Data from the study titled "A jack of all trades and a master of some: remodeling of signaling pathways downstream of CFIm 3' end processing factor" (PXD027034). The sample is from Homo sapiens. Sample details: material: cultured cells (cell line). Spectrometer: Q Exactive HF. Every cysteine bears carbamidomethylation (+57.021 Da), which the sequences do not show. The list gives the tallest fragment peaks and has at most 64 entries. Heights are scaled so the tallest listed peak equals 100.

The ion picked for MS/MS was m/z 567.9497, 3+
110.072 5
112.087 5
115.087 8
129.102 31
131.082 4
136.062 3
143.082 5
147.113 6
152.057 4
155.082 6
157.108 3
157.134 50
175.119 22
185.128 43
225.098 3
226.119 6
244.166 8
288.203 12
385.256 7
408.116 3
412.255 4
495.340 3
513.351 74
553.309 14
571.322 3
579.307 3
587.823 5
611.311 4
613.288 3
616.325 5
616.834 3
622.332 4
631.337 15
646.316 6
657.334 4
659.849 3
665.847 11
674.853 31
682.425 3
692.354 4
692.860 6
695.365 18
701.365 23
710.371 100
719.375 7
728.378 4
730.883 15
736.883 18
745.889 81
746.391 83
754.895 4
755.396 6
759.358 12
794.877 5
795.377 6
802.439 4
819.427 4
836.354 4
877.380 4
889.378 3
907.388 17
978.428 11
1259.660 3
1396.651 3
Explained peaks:
175.119 → y1
288.203 → y2
385.256 → y3
513.351 → y4
802.439 → y7
553.309 → y9++
759.358 → y13++
794.877 → y14++
185.128 → b2
157.108 → y1-H2O
495.340 → y4-H2O
587.823 → y10-H3PO4++
631.337 → y11-H3PO4++
674.853 → y12-H3PO4++
710.371 → y13-H3PO4++
745.889 → y14-H3PO4++
646.316 → b7-H3PO4
157.134 → a2
115.087 → internal AA-CO
143.082 → internal AA
112.087 → R-NH3 immonium
746.391 → y14-H3PO4++ isotope
795.377 → y14++ isotope
Possible identities: {"IAASSS[+79.9663]FRSSDKPIR": "highly likely", "IAASS[+79.9663]SFRSSDKPIR": "less likely"}
The doubt is over which residue is modified.
Formula: C69H117N22O26P | Calculated monoisotopic mass: 1700.8247 Da | Explained intensity: 68% | Protein's organism: Homo sapiens | Neutral mass: 1700.827 Da | Residues whose order the peaks leave open: A3-S6, F7-R8, S9-D11